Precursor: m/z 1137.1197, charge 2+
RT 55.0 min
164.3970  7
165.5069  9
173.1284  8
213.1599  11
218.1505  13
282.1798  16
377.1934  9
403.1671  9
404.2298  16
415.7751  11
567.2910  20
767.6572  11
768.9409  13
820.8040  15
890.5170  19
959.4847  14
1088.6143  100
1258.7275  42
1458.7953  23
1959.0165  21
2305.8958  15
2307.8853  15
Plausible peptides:
1. VLSLEC(+57.02)IAEGLPTPIIYWAK (0.90)
PTMs: carbamidomethylation on C6 | Chemical formula: C107H169N23O29S | Monoisotopic mass: 2272.2177 Da | Share of listed intensity explained: 64% | Bonds covered: 8 of 19 | Neutral mass: 2272.225 Da
Explained peaks: 1088.61 (y9), 1258.73 (y11), 1458.80 (y13), 567.29 (y4), 890.52 (y7), 404.23 (y3), 282.18 (b3-H2O), 218.15 (y2), 213.16 (b2), 403.17 (int(LEC(+57.02)))

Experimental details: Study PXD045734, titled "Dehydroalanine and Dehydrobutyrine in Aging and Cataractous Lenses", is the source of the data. Sample origin: Homo sapiens. Experimental condition: material: lens fiber cells; extract: urea-insoluble fraction. Enzyme: trypsin. Precursors were fragmented using HCD; instrument: Q Exactive.